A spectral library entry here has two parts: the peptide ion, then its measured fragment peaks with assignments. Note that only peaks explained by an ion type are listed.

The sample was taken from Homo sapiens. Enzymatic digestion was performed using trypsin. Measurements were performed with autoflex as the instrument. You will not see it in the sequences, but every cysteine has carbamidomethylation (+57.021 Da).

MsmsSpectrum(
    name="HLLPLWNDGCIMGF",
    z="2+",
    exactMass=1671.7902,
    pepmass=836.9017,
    mz=np.array([223.1520,287.0968,354.1462,364.2323,397.2206,574.3680,603.7868,660.3283,732.4495,760.4462,874.4929,1046.5397,1319.6544]),
    RelativeIntensity=np.array([25,21,62,27,41,100,37,28,19,51,49,19,70]),
    annotation=["a2","int(NDG)","y3","b3","int(PLW)","b5","b10(2+)","b11(2+)","a6","b6","b7","b9","b11"]
)
Assignment confidence: high, 99%